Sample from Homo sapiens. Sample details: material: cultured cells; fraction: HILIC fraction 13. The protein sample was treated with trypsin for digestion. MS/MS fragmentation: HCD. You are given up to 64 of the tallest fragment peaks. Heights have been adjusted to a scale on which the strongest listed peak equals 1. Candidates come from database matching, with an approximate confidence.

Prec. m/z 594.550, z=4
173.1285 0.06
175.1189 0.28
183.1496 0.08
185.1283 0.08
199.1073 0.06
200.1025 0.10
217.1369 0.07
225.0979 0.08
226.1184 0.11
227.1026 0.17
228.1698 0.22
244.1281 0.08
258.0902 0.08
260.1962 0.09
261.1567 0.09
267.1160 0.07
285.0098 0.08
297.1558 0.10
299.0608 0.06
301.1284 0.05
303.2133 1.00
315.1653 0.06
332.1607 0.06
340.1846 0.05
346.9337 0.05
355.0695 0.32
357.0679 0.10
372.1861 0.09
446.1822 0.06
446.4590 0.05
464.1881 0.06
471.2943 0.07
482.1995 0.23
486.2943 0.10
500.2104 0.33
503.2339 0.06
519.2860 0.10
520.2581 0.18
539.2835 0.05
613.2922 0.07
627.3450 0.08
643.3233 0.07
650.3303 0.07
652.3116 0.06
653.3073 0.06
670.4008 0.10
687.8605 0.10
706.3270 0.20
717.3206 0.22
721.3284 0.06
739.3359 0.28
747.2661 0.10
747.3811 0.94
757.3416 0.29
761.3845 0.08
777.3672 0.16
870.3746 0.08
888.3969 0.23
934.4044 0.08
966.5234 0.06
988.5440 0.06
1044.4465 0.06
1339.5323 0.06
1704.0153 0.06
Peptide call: HSTSSIGSMLAQ[Deamidated]ADKLPMTDKR [weak] / HSTSSIGSMLAQADKLPMTDKR selected as M+1 [weak]
The 1 Da shift has two readings: isotope or deamidation.
Protein: Histone-lysine N-methyltransferase 2A (KMT2A, Q03164) | Protein positions: 1001-1022 | Species: Homo sapiens | Observed mass: 2374.171 Da
Interpreted peaks for the leading candidate:
175.1189 → y1
303.2133 → y2
519.2860 → y4
650.3303 → y5
747.3811 → y6
988.5440 → y8
687.8605 → y12^2+
225.0979 → b2
500.2104 → b5
613.2922 → b6
757.3416 → b8
888.3969 → b9
653.3073 → b19^3+
643.3233 → y11-H2O^2+
482.1995 → b5-H2O
652.3116 → b7-H2O
739.3359 → b8-H2O
870.3746 → b9-H2O
185.1283 → internal LA
244.1281 → internal DK
315.1653 → internal ADK
332.1607 → internal SML